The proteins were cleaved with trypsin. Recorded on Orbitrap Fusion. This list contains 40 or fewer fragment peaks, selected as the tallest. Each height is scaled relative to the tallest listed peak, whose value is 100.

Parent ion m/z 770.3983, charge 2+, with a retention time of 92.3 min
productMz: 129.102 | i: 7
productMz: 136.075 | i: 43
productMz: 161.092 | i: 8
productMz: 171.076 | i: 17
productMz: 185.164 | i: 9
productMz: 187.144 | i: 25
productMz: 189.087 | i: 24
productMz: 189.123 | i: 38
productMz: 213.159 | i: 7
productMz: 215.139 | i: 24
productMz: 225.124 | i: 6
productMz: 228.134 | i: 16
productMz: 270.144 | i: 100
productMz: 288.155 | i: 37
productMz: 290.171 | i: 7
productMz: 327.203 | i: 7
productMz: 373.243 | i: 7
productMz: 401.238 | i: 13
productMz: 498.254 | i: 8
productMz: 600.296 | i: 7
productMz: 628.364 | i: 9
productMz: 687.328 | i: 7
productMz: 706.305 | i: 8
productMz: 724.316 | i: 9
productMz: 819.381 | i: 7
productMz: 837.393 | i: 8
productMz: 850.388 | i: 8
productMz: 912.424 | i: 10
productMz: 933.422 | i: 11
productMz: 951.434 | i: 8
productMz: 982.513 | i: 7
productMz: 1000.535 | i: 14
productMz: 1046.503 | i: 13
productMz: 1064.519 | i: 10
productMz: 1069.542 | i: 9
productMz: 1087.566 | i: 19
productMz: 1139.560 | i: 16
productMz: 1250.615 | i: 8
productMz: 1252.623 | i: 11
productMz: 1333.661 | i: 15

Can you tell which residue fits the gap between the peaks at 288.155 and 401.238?
Measured gap 113.083 versus residue mass 113.084: a match to leucine or isoleucine (L/I).

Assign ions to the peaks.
{"imm. Y": 136.08, "a2": 161.09, "b2-18": 171.08, "int(VI-28)": 185.16, "int(TL-28)": 187.14, "b2": 189.09, "y2": 189.12, "int(VI)": 213.16, "int(TL)": 215.14, "int(IN)": 228.13, "b3-18": 270.14, "b3": 288.16, "y3": 290.17, "int(VIN)": 327.20, "a4": 373.24, "b4": 401.24, "b5-17": 498.25, "b6": 628.36, "y8": 912.42, "b9-18": 982.51, "b9": 1000.54, "b10-18": 1069.54, "b10": 1087.57, "y10": 1139.56, "b11": 1250.62, "y11": 1252.62, "b12-18": 1333.66}

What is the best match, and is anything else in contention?
STVINLDKESYTLG (almost certain, 99%)

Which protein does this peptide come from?
NADP-dependent glyceraldehyde-3-phosphate dehydrogenase (CHLRE_12g556600v5, A0A2K3D5S6), residues 485 to 498.